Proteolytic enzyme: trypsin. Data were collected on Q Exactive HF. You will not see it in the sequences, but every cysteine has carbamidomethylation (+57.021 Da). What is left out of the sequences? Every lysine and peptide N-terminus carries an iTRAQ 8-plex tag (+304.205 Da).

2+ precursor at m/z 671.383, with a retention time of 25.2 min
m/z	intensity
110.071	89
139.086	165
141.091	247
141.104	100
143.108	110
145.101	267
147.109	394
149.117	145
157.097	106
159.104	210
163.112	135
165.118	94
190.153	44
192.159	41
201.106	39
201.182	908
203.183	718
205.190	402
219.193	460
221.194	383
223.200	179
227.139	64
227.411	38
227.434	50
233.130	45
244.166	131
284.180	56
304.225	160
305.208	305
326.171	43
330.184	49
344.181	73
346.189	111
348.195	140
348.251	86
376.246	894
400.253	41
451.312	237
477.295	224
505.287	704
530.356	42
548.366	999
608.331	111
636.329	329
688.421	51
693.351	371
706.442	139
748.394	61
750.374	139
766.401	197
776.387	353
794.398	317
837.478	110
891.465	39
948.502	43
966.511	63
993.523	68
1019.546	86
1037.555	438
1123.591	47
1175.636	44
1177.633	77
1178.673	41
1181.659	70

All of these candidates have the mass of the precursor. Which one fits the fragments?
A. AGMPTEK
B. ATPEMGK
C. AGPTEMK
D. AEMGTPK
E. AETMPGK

Chosen: D (AEMGTPK). Matched b and y fragment ions: 4 for A, 5 for B, 4 for C, 11 for D and 6 for E.

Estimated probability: 0.99
Fragment matches:
m/z 305.21: cleaved tag
m/z 348.25: a1
m/z 376.25: b1
m/z 451.31: y1
m/z 477.30: a2
m/z 505.29: b2
m/z 530.36: y2-H2O
m/z 548.37: y2
m/z 608.33: a3
m/z 636.33: b3
m/z 688.42: y4-H2O
m/z 693.35: b4
m/z 706.44: y4
m/z 766.40: a5
m/z 776.39: b5-H2O
m/z 794.40: b5
m/z 837.48: y5
m/z 891.47: b6
m/z 948.50: y6-H2O
m/z 966.51: y6